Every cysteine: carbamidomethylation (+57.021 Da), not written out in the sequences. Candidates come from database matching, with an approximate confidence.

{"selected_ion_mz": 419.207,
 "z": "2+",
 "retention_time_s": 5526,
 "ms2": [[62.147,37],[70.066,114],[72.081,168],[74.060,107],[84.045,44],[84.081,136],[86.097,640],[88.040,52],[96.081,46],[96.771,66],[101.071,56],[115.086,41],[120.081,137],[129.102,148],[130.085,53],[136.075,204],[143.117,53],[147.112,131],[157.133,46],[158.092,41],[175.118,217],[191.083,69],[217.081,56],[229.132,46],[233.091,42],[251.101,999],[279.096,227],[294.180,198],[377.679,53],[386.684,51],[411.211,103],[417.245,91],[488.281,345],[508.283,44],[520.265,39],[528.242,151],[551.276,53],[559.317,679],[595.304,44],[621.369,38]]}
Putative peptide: DYAALER
Estimated confidence: firm, 98%
Runners-up: none
Modifications: none | Chemical formula: C36H56N10O13 | Calculated mass: 836.4028 Da | Intensity explained: 60% | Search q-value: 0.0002 | Residues whose order the peaks leave open: D1-Y2, L5-E6
Peak identities: 175.12 (y1) | 417.25 (y3) | 488.28 (y4) | 559.32 (y5) | 279.10 (b2) | 158.09 (y1-NH3) | 88.04 (a1) | 251.10 (a2) | 84.05 (Imm-E-H2O) | 86.10 (Imm-L/I) | 136.08 (Imm-Y)

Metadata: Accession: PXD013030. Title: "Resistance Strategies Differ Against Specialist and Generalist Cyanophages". Sample conditions: organism: Synechococcus; treatment: cyanophage infection. Digestion protease: trypsin. The instrument was Q Exactive, and the fragmentation method was HCD.